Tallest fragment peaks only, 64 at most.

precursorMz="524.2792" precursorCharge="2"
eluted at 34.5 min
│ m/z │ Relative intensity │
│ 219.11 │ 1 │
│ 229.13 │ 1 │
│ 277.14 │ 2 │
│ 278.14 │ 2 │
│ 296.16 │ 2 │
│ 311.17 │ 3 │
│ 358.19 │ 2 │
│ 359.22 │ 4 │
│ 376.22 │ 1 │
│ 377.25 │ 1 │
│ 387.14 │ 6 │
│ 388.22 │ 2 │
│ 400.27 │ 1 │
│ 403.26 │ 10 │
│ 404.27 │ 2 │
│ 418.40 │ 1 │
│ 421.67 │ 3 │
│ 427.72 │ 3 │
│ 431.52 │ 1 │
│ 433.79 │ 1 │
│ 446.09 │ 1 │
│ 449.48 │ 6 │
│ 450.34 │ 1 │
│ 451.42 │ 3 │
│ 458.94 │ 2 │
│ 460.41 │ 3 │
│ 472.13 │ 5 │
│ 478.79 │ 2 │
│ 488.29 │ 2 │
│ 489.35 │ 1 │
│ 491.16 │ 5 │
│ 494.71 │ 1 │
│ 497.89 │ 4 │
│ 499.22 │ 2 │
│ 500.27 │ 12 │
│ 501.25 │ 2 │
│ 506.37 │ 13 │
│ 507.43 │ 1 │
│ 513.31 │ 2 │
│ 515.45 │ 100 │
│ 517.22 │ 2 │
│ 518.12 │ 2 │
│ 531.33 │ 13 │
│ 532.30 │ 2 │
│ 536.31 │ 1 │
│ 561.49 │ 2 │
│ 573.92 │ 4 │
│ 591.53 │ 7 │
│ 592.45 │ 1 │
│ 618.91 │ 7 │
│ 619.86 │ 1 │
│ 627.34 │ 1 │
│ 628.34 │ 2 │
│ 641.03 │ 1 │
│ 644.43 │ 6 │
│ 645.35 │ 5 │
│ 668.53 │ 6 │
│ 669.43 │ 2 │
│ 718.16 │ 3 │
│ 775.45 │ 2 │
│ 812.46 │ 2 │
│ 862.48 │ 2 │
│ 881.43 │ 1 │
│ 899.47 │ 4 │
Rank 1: QGSMLKPSSL, 99%
Modifications: none
Precursor error: +0.8 ppm
Explained intensity: 57%
Bond coverage: 5 of 9
Protein match: Pro-epidermal growth factor (EGF, P01133)
Organism: Homo sapiens
Ions assigned: 515.45 = prec-H2O^2+; 531.33 = y5; 500.27 = b5-NH3; 403.26 = y4; 644.43 = y6; 387.14 = b4-NH3; 645.35 = b6; 899.47 = b9-NH3; 460.41 = y9^2+; 775.45 = y7; 812.46 = b8-NH3; 532.30 = y5 isotope; 388.22 = b4-NH3 isotope; 501.25 = b5-NH3 isotope

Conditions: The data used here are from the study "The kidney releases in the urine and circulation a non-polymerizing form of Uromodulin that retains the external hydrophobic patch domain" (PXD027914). The sample was prepared from Homo sapiens. Sample details: method: Orbitrap Fusion Lumos, chymotrypsin digest, CID. Digestion protease: chymotrypsin. Fragmentation was done with CID. Fragment tolerance: 0.5 m/z.